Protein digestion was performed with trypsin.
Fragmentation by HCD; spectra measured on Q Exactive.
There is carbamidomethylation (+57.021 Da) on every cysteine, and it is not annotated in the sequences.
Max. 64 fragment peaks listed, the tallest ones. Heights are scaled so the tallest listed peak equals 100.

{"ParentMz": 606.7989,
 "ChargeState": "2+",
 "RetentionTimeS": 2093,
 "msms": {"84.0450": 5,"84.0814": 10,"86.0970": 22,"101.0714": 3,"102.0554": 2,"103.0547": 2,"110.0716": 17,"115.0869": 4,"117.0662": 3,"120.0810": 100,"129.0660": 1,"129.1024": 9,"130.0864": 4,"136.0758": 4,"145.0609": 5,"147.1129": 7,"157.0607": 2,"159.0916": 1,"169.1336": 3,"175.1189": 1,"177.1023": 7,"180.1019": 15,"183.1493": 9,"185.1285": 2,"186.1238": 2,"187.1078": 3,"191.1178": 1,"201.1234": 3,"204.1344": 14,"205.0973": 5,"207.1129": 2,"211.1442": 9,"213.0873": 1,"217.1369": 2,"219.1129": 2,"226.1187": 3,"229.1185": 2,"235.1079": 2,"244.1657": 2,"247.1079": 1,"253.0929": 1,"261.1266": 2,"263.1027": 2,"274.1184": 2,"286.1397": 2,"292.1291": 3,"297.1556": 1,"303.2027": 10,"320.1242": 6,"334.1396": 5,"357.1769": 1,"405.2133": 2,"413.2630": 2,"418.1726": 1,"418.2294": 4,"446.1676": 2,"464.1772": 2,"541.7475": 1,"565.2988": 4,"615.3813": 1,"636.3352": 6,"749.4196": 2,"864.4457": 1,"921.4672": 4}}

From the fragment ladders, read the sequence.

The precursor sits at m/z 606.7989 with charge 2+, so the neutral mass is 1211.583 Da.

The y series is read from the C-terminus and starts from water plus a proton (19.018):
y1 147.1129: +128.0951 = K
y2 204.1344: +57.0215 = G
y3 303.2027: +99.0683 = V
y4 418.2294: +115.0267 = D
y5 565.2988: +147.0694 = F
y6 636.3352: +71.0364 = A
y7 749.4196: +113.0844 = L/I
y8 864.4457: +115.0261 = maybe D
y9 921.4672: +57.0215 = G
Between the last y ion and the whole peptide (MH+): 291.12 = a gap that could be Q + Y

For the b series, read from the N-terminus and start from a proton (1.007):
b2 145.0609: +144.0536 = a gap that could be G + S
b3 292.1291: +147.0682 = F
b5 464.1772: +172.0481 = a gap that could be D + G

Partial sequence: [gap 144.0536]FG[gap 115.0261]LAFDVGK. Any L could be I.

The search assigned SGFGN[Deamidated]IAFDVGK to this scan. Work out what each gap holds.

144.0536 Da is SG, whose residues add up to 144.053.
115.0261 Da is N[Deamidated], whose residues add up to 115.027.
The peptide's calculated mass is 1211.582 Da.

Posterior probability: 99%
Ions assigned: {"84.0814": "Imm-K-NH3", "86.0970": "Imm-L/I", "117.0662": "a_2+", "120.0810": "Imm-F", "129.1024": "y_1-H2O+", "130.0864": "y_1-NH3+", "145.0609": "b_2+", "147.1129": "y_1+", "177.1023": "internal GF-CO", "185.1285": "internal IA", "186.1238": "y_2-H2O+", "187.1078": "y_2-NH3+", "191.1178": "internal AF-CO", "201.1234": "internal N[Deamidated]I-CO", "204.1344": "y_2+", "205.0973": "internal GF", "219.1129": "internal AF", "229.1185": "internal N[Deamidated]I", "235.1079": "internal FD-CO", "263.1027": "internal FD", "274.1184": "b_3-H2O+", "286.1397": "internal GN[Deamidated]I", "292.1291": "b_3+", "303.2027": "y_3+", "320.1242": "internal FGN[Deamidated]", "334.1396": "internal AFD", "357.1769": "internal GN[Deamidated]IA", "418.2294": "y_4+", "446.1676": "b_5-H2O+", "464.1772": "b_5+", "565.2988": "y_5+", "636.3352": "y_6+", "749.4196": "y_7+", "864.4457": "y_8+", "921.4672": "y_9+"}